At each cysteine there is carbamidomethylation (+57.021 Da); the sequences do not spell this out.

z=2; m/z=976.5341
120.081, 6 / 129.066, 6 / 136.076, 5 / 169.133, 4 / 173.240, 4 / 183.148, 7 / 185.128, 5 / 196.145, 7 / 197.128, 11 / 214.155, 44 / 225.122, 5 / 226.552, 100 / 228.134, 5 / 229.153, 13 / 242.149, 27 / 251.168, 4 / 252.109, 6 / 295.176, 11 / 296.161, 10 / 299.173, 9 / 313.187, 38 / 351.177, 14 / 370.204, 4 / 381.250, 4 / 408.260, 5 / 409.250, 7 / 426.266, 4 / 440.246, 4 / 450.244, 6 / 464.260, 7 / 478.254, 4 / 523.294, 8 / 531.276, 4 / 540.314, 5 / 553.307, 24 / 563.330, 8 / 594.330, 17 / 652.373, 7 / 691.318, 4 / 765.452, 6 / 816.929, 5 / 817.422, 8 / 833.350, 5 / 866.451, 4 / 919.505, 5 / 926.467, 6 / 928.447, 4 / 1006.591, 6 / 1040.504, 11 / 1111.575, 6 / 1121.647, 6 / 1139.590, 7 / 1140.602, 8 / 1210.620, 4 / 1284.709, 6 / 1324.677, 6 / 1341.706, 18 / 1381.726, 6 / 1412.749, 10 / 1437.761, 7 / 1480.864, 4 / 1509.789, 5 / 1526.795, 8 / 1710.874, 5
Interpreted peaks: 214.16 a2; 313.19 b3; 242.15 b2; 553.31 y5; 1341.71 y13; 594.33 b6-NH3; 351.18 internal VHN; 295.18 b3-H2O; 296.16 b3-NH3; 1412.75 y14; 299.17 internal ALN; 1526.80 y15; 817.42 b16-NH3++; 523.29 b5-NH3; 652.37 y6; 409.25 b4-NH3; 464.26 internal IVHN; 1121.65 y11; 129.07 internal AG; 765.45 y7; 1324.68 y13-NH3; 1006.59 y10; 450.24 internal VHNV; 252.11 internal HN; 1381.73 b14-H2O; 1284.71 y12; 1509.79 y15-NH3; 185.13 y2-H2O; 816.93 b16-H2O++; 408.26 b4-H2O; 228.13 internal LN; 136.08 Imm-Y; 225.12 b2-NH3; 540.31 b5; 866.45 b17-H2O++; 426.27 b4; 928.45 b9-H2O
Peptide matches:
  QIALNAGYDGAIIVHNVLA	confident
Mods: none | Chemical formula: C88H142N24O26 | Precursor error: +0.5 ppm | Bonds covered: 11 of 18 | From protein: Chaperonin GroEL (groL, A0ABX5QTC8) | Residues: 452-470 | Protein's organism: Fervidobacterium changbaicum | Measured neutral mass: 1951.054 Da | Residues whose order the peaks leave open: Q1-I2, G10-I12, H15-A19

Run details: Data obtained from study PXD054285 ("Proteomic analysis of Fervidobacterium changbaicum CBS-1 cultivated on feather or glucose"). The origin of the sample is Fervidobacterium changbaicum. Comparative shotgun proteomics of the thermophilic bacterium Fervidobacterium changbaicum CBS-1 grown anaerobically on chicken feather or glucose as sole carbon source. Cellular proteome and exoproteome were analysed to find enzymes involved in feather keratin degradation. Sample details: strain: CBS-1; genome: CP026721. The digestion used trypsin. Instrument: Orbitrap Exploris 480.